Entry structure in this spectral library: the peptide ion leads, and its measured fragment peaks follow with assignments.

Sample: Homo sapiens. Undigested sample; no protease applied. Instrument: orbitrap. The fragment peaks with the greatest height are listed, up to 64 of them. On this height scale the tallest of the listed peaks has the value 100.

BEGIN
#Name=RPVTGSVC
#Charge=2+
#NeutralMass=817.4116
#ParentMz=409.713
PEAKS
60.045;4 [immonium S]
70.066;6 [immonium P]
72.082;100 [immonium V]
76.022;2
84.082;1
86.097;2
118.087;8
122.027;24 [y_1]
129.102;1
136.076;3
141.102;1
159.113;2
208.812;1
221.096;6 [y_2]
228.098;1
247.108;5
254.162;2 [b_2]
265.119;7
275.103;2
276.666;2
293.114;1
299.177;4
323.117;3
332.122;3
353.230;4 [b_3]
357.130;4
366.135;4
375.141;2
378.217;2
454.278;3 [b_4]
511.300;8 [b_5]
553.308;8
561.292;2
570.337;7 [a_6]
580.321;49 [b_6-H2O]
598.331;56 [b_6]
623.281;2
651.399;6
669.405;10 [a_7]
697.400;5 [b_7]
720.334;7
800.417;1
END
Reliability: 99%

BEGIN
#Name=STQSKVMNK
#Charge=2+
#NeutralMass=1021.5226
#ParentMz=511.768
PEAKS
84.045;8 [immonium Q-NH3]
84.082;23 [immonium K-NH3]
86.097;14
87.045;11
101.072;18 [immonium Q]
110.072;2
116.071;7
129.103;59 [y_1-H2O]
130.087;5 [y_1-NH3]
133.061;2
141.102;2
142.087;2
147.113;9 [y_1]
161.093;17 [a_2]
164.920;5
171.077;6 [b_2-H2O]
189.087;12 [b_2]
199.108;2
208.638;14
209.513;2
209.526;2
209.539;2
209.549;2
222.311;2
226.119;2
226.155;8
230.114;2
244.130;3 [y_2-NH3]
255.515;2
261.156;5 [y_2]
285.156;17
294.119;2
299.135;4 [b_3-H2O]
311.322;2
312.130;7
317.149;3 [b_3]
392.197;2 [y_3]
402.027;2
402.063;2
409.217;8 [y_7-NH3 2+]
411.198;4
413.934;2
417.729;3 [y_7 2+]
456.103;2
458.161;3
458.613;2
474.289;2
481.021;2
491.265;6 [y_4]
494.151;3
495.074;100
502.729;2
502.764;3 [prec-H2O 2+]
503.186;5
503.264;10
565.872;2
589.235;2
613.403;11
619.357;4 [y_5]
706.392;28 [y_6]
816.424;21
834.452;8 [y_7]
919.313;3
1022.530;86 [prec]
END
Reliability: 99%

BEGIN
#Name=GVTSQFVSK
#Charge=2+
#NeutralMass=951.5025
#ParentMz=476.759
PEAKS
70.066;12
72.082;25 [immonium V]
74.061;14 [immonium T]
84.045;9 [immonium Q-NH3]
84.081;10 [immonium K-NH3]
86.097;16
87.045;8
101.072;6 [immonium Q]
102.056;7
104.054;4
116.071;2
120.081;17 [immonium F]
129.103;100 [a_2]
130.087;4 [y_1-NH3]
136.076;16
142.087;4
143.118;2
147.113;9 [y_1]
150.059;2
156.077;2
157.097;24 [b_2]
159.113;11 [internal-VS-CO]
161.092;9 [internal-TS-CO]
165.055;4
169.134;2
171.077;2 [internal-TS-H2O]
173.129;8
182.082;8
185.129;2
187.108;2 [internal-VS]
189.088;8 [internal-TS]
209.175;4
213.088;2
213.124;2
216.098;4 [internal-SQ]
216.135;2 [y_2-H2O]
231.098;6
234.145;17 [y_2]
241.082;2
249.110;6
258.145;5 [b_3]
331.166;2
333.214;5 [y_3]
363.167;2 [internal-SQF]
367.696;2
389.708;2 [y_7-H2O 2+]
435.201;2
464.214;7 [internal-TSQF]
480.282;12 [y_4]
495.832;2
523.935;2
533.976;2
545.274;2
549.246;9
556.309;2
591.317;3 [y_5-NH3]
608.341;11 [y_5]
651.346;7
695.372;22 [y_6]
696.312;8
764.432;3
778.409;2 [y_7-H2O]
796.421;39 [y_7]
934.499;11
END
Reliability: 99%

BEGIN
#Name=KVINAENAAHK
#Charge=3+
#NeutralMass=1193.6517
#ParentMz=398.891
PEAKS
84.045;14 [immonium E-H2O]
84.082;100 [immonium K-NH3]
86.097;48 [immonium L/I]
87.056;8 [immonium N]
90.056;5
102.056;33 [immonium E]
110.072;27 [immonium H]
129.103;43 [y_1-H2O]
132.102;5
143.118;5
147.113;6 [y_1]
173.082;7
184.074;9
185.165;17
189.124;4
213.160;4
284.172;12 [y_2]
319.098;5
332.183;5
354.693;5
355.210;7 [y_3]
357.556;5
390.212;5
426.247;12 [y_4]
438.272;16 [b_4-NH3]
440.207;6
477.723;5
485.738;6
504.255;6
509.311;11 [b_5-NH3]
523.264;5 [y_5-NH3]
524.296;43
526.336;16 [b_5]
532.767;6
540.291;27 [y_5]
541.772;5
569.297;14
586.295;21
612.279;6
621.345;6
638.162;9
656.178;10
662.363;8
669.330;4 [y_6]
674.091;7
708.379;8
724.203;12
742.215;8
799.348;12
851.412;13
854.412;8 [y_8]
856.426;12
936.430;9
941.511;16
970.470;11
985.537;45
1049.514;16
1067.525;56
1083.510;25
1178.588;20
1195.624;20
1197.148;16
1358.736;6
1457.804;8
END
Reliability: 99%